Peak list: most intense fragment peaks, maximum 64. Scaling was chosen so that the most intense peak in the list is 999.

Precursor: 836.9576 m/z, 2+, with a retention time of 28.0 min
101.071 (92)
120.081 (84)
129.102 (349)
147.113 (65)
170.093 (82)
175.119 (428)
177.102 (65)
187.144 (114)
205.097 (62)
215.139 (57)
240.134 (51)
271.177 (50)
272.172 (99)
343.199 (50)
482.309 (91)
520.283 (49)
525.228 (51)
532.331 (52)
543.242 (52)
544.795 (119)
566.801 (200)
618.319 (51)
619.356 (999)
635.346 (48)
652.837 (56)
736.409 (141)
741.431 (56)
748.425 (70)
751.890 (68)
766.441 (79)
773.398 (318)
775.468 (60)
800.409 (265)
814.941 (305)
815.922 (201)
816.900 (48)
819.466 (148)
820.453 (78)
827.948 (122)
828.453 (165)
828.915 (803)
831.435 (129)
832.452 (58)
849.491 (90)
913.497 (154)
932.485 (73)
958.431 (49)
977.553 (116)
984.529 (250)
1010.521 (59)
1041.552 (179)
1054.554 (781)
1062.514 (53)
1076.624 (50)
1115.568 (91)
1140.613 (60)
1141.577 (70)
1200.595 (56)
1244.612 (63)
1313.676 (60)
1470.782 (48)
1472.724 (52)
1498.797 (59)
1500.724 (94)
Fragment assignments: 175.119 is y1, 532.331 is y4, 619.356 is y5, 831.435 is y7, 932.485 is y8, 544.795 is y9^2, 215.139 is b2, 343.199 is b3, 741.431 is b6, 1054.554 is b9, 1141.577 is b10, 1498.797 is b13, 271.177 is y2-NH3, 1200.595 is y10-NH3, 1313.676 is y11-NH3, 187.144 is a2, 827.948 is prec-H2O^2, 101.071 is immonium Q, 120.081 is immonium F, 828.453 is prec-H2O^2 M+1
Best candidate: TLQLERTPDSPFIR
Estimated confidence: firm
Modifications: none
Monoisotopic mass: 1671.8944 Da
Error: +3.7 ppm
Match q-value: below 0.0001
Protein: General substrate transporter (Amuc_0419, B2UNE5)
Species: Akkermansia muciniphila
Observed mass: 1671.901 Da
Residues whose order the peaks leave open: T1-L2, L4-E5, P8-D9, P11-I13
Apparently also in the isolation window: GFAGSDVQIGNM(ox)PLPR [z=2] - 205.097 is b2, 272.172 is y2, 482.309 is y4, 800.409 is y7, 913.497 is y8, 1041.552 is y9, 1140.613 is y10, 1500.724 is b15

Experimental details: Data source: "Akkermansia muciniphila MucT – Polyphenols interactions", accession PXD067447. The origin of the sample is Akkermansia muciniphila ATCC BAA-835. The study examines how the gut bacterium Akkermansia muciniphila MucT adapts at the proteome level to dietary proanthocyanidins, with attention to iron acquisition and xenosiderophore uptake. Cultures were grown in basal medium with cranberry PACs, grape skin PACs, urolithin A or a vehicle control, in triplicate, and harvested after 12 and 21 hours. Conditions of this sample: strain: MucT (ATCC BAA-835); material: cells; medium: basal medium; treatment: vehicle control; time: 12 h. Digest: trypsin. MS instrument: Orbitrap Exploris 480 | fragmentation: HCD.